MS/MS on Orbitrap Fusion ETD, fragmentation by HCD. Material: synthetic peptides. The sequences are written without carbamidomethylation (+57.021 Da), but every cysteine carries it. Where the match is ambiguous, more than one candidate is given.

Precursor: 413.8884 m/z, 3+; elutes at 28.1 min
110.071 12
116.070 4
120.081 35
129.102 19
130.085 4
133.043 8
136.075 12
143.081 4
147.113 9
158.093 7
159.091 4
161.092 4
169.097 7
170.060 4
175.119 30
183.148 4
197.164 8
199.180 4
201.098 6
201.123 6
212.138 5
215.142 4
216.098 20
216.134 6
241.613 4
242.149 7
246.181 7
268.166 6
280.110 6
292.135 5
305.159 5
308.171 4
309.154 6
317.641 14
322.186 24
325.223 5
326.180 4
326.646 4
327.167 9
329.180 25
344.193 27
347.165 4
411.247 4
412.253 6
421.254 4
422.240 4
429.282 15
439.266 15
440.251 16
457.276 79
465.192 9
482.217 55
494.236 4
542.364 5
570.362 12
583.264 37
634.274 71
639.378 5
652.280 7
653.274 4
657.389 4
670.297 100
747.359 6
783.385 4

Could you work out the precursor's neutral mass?
1238.643 Da [(m/z − 1.00728) × 3].

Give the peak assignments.
175.119 y(1) +R, 322.186 y(2) +F, 482.217 y(3) +C, 241.613 y(3) 2+, 583.264 y(4) +T, 292.135 y(4) 2+, 670.297 y(5) +S, 783.385 y(6) +L, 216.134 b(2) +KS, 344.193 b(3) +Q, 457.276 b(4) +L, 570.362 b(5) +L, 657.389 b(6) +S, 158.093 y(1)-NH3, 305.159 y(2)-NH3, 465.192 y(3)-NH3, 652.280 y(5)-H2O, 653.274 y(5)-NH3, 326.646 y(5)-H2O 2+, 326.180 b(3)-H2O, 327.167 b(3)-NH3, 439.266 b(4)-H2O, 440.251 b(4)-NH3, 639.378 b(6)-H2O, 429.282 a(4), 542.364 a(5), 201.123 internal LS, 216.098 internal SQ, 242.149 internal QL, 329.180 internal SQL, 120.081 imm F, 133.043 imm C(cam)

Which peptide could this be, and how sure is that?
KSQLLSTCFR [0.99]